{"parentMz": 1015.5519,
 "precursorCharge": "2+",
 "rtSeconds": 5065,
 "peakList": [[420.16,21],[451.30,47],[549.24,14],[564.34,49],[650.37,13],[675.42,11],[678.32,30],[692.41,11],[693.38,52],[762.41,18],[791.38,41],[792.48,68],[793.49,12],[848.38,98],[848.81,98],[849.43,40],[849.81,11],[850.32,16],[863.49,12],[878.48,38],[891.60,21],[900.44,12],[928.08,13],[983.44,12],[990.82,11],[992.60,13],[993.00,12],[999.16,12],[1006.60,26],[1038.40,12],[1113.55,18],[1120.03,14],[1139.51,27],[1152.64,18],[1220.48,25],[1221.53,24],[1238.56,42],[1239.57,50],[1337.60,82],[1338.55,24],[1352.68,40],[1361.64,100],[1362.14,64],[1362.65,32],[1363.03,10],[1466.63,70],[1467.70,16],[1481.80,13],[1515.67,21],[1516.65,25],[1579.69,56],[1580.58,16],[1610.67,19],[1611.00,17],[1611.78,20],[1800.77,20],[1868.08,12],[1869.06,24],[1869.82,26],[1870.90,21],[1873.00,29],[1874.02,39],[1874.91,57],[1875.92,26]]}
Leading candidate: [TMTpro]-DEELSC[Carbamidomethyl]TVVELK[TMTpro] (99%)
Elemental formula: C75[13C]14H150N16[15N]4O30S
Monoisotopic mass: 2029.0899 Da
Matched intensity: 50%
Backbone bonds with an ion: 11 of 11
Neutral mass: 2029.089 Da
Order not fixed by the main ion series: none
Fragment matches:
mz,ion
451.30,y1
564.34,y2
693.38,y3
792.48,y4
891.60,y5
992.60,y6
1152.64,y7
1239.57,y8
1352.68,y9
1481.80,y10
420.16,b1
549.24,b2
678.32,b3
791.38,b4
878.48,b5
1038.40,b6
1139.51,b7
1238.56,b8
1337.60,b9
1466.63,b10
1579.69,b11
675.42,y3-H2O
1220.48,b8-H2O
650.37,a3
1006.60,parent-H2O 2+
793.49,y4 isotope
1221.53,b8-H2O isotope
1338.55,b9 isotope
1467.70,b10 isotope
1580.58,b11 isotope

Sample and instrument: Sample organism: Macaca mulatta. Conditions of this sample: run type: fraction series; material: seminal fluid; mixed conditions: pre-THC, moderate THC, heavy THC and post-discontinuation samples plus pooled reference. The protease used was trypsin. The mass spectrometer used for acquisition was Orbitrap Fusion. Fragment tolerance: 0.5 m/z.